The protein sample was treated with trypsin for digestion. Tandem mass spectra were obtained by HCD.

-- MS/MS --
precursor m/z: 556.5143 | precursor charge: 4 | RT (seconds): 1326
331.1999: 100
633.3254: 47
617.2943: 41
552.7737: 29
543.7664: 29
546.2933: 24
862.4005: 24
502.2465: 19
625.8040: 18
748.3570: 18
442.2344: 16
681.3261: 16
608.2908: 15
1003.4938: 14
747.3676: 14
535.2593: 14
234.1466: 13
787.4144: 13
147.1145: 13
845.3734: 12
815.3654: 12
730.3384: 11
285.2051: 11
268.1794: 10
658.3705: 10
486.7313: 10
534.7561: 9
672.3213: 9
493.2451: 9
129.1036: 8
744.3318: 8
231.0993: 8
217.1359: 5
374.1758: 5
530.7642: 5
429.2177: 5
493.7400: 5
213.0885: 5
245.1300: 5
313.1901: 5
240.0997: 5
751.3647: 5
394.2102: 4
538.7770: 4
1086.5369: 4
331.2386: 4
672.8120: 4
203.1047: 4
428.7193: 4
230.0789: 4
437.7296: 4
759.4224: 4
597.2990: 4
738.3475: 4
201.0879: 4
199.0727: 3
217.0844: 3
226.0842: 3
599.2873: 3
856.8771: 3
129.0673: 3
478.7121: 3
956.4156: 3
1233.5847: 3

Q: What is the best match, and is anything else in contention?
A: KRPFEESETEQNN[Deamidated]SSQPSK - 90%; else KRPFEESETEQN[Deamidated]NSSQPSK - 5%

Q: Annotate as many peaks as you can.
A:
- y1, 147.1145
- y2, 234.1466
- y3, 331.1999
- y5, 546.2933
- y6, 633.3254
- y7, 748.3570
- y8, 862.4005
- b2, 285.2051
- b5, 658.3705
- b6, 787.4144
- b6(2+), 394.2102
- b7(2+), 437.7296
- b8, 1003.4938
- b8(2+), 502.2465
- b9(2+), 552.7737
- b10, 1233.5847
- b10(2+), 617.2943
- b11(2+), 681.3261
- b12(2+), 738.3475
- y1-18, 129.1036
- y3-18, 313.1901
- y4-17, 442.2344
- y7-18, 730.3384
- y8-17, 845.3734
- y9-18(2+), 486.7313
- b2-17, 268.1794
- b7-18(2+), 428.7193
- b7-17(2+), 429.2177
- b8-18(2+), 493.2451
- b8-17(2+), 493.7400
- b9-18, 1086.5369
- b9-18(2+), 543.7664
- b10-18(2+), 608.2908
- b11-18(2+), 672.3213
- b11-17(2+), 672.8120
- a6, 759.4224
- int. ES-18, 199.0727
- int. ET-28, 203.1047
- int. ET-18, 213.0885
- int. ES, 217.0844
- int. PF-28, 217.1359
- int. NN[Deamidated], 230.0789
- int. ET, 231.0993
- int. PF, 245.1300
- int. PFE, 374.1758

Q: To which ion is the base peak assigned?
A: m/z 331.1999 represents y3, namely the last 3 residues (PSK), charge 1+.

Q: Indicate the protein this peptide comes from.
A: Leucine-rich repeat-containing protein 42 (LRRC42, Q9Y546), residues 393 to 411.

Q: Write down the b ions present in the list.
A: b2, b5, b6, b7, b8, b9, b10, b11 and b12.